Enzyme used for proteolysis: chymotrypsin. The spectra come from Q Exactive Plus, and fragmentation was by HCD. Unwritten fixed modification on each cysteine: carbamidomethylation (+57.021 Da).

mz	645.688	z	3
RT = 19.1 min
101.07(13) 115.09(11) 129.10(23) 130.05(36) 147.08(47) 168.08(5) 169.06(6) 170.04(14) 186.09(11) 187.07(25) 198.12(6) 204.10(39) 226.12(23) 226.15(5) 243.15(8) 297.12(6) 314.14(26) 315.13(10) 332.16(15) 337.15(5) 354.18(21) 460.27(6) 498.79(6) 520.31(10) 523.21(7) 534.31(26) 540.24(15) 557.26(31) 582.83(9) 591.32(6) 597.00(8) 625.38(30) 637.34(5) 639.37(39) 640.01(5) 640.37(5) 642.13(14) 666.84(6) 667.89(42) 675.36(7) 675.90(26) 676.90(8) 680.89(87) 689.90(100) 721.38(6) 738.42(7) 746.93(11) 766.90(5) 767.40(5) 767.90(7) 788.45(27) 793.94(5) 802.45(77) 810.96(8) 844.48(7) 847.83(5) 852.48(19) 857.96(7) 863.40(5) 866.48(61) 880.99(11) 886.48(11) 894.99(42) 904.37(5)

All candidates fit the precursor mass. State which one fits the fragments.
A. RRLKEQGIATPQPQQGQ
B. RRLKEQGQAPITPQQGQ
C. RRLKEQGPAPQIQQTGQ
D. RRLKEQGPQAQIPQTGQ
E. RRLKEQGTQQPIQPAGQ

The answer is B.

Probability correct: 99%
Fragment assignments:
| m/z | ion |
|---|---|
| 101.07 | imm(Q) |
| 130.05 | y1-NH3 |
| 147.08 | y1 |
| 186.09 | y2-H2O |
| 187.07 | y2-NH3 |
| 198.12 | int PQ-CO |
| 204.10 | y2 |
| 226.12 | int PQ |
| 314.14 | y3-H2O |
| 315.13 | y3-NH3 |
| 332.16 | y3 |
| 354.18 | int PQQ |
| 498.79 | b8^2+ |
| 534.31 | b9^2+ |
| 540.24 | y5-NH3 |
| 557.26 | y5 |
| 582.83 | b10^2+ |
| 639.37 | b11^2+ |
| 640.01 | prec-NH3^3+ |
| 680.89 | b12-H2O^2+ |
| 689.90 | b12^2+ |
| 738.42 | b13^2+ |
| 793.94 | b14-NH3^2+ |
| 802.45 | b14^2+ |
| 857.96 | b15-NH3^2+ |
| 866.48 | b15^2+ |
| 886.48 | b16-NH3^2+ |
| 894.99 | b16^2+ |